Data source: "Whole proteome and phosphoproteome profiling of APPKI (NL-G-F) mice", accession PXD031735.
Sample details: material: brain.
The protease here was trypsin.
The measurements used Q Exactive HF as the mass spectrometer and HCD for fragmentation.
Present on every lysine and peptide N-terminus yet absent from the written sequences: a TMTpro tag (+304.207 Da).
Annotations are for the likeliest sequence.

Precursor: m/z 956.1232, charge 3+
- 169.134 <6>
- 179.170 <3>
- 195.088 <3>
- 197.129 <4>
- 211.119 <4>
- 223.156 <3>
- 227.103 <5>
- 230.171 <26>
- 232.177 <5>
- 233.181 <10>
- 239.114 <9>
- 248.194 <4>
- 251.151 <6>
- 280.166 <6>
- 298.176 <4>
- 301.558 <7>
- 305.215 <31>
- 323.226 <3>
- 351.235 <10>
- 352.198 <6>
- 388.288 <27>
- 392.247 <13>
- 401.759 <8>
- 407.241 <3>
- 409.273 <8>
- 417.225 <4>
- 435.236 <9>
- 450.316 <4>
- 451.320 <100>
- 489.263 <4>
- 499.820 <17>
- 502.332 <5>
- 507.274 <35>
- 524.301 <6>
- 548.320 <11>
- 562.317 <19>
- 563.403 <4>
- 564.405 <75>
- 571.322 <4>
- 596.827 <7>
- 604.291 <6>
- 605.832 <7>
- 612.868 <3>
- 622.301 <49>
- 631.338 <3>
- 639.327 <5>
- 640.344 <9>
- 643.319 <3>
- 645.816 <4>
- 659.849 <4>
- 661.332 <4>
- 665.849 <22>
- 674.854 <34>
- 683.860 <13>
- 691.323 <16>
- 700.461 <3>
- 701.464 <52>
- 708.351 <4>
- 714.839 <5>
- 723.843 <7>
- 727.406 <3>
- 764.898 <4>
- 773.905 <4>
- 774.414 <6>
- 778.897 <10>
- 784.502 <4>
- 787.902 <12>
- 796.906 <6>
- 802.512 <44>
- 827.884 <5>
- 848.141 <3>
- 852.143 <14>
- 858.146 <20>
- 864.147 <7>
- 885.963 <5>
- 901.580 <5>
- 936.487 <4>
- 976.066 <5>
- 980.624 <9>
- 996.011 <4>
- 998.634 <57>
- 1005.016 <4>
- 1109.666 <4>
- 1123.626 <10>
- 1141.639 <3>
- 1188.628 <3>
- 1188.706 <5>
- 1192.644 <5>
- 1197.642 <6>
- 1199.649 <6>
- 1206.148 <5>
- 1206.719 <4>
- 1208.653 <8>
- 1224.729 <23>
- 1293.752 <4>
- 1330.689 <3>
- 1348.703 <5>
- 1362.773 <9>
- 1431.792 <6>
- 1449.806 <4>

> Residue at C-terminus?
Lysine, K.

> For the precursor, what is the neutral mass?
2865.348 Da, found by subtracting 1.00728 from the m/z and multiplying the difference by 3.

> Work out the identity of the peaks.
169.134 is int. PV-CO | 197.129 is int. PV | 211.119 is int. TH-CO | 223.156 is int. HL-CO | 227.103 is int. PE | 239.114 is int. TH | 251.151 is int. HL | 280.166 is int. PVT-H2O | 298.176 is int. PVT | 305.215 is intact tag | 351.235 is y3++ | 352.198 is int. THL | 392.247 is b1 | 401.759 is y4++ | 435.236 is int. PVTH | 451.320 is y1 | 489.263 is b2-H2O | 499.820 is y6++ | 507.274 is b2 | 548.320 is int. PVTHL | 562.317 is b5-H2O++ | 564.405 is y2 | 571.322 is b5++ | 604.291 is b3-H2O | 605.832 is b6-H3PO4++ | 612.868 is y8++ | 622.301 is b3 | 645.816 is b6-H2O++ | 661.332 is int. PEPVTH | 691.323 is b4-H2O | 701.464 is y3 | 784.502 is y4-H2O | 802.512 is y4 | 901.580 is y5 | 980.624 is y6-H2O | 998.634 is y6 | 1109.666 is y7-H2O | 1123.626 is b5-H2O | 1141.639 is b5 | 1206.719 is y8-H2O | 1224.729 is y8 | 1293.752 is y9-H3PO4

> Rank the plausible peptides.
1. SDDSKS[+79.9663]S[+79.9663]S[+79.9663]PEPVTHLK, probability 0.85
2. SDDS[+79.9663]KSS[+79.9663]S[+79.9663]PEPVTHLK, probability 0.10
3. SDDS[+79.9663]KS[+79.9663]SS[+79.9663]PEPVTHLK, probability 0.05
The doubt is over which residue is modified.

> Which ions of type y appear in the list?
y1, y2, y3, y4, y5, y6 and y8.

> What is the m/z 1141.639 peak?
mz=1141.639; ion=b5; description=the first 5 residues (SDDSK), charge 1+

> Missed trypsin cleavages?
The sequence shows 1: after K5.

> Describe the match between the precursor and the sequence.
Referenced to the computed m/z of 956.1213, the error is +2.0 ppm.